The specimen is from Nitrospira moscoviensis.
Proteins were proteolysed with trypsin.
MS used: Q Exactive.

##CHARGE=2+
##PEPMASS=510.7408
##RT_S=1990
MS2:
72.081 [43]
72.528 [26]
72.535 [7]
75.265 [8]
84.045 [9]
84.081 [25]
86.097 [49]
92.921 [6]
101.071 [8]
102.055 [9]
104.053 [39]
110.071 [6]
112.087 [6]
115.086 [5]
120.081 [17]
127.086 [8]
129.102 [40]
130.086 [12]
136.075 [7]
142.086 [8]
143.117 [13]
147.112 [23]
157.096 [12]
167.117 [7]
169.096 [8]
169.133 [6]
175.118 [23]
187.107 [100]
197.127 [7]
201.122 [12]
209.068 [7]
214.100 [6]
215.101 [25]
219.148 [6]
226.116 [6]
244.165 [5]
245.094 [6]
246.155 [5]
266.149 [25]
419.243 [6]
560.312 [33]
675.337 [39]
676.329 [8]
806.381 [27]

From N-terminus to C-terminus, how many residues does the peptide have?
9 residues long.

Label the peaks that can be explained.
175.118 -> y(1) +R, 560.312 -> y(5), 675.337 -> y(6) +D, 806.381 -> y(7) +M, 215.101 -> b(2) +DV, 187.107 -> a(2), 72.081 -> imm. V, 84.045 -> imm. Q-NH3, 86.097 -> imm. L/I, 101.071 -> imm. Q, 104.053 -> imm. M, 112.087 -> imm. R-NH3

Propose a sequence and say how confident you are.
1) DVMDSGQLR | 98%

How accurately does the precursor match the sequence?
Calculated m/z 510.7426 implies an error of -3.5 ppm.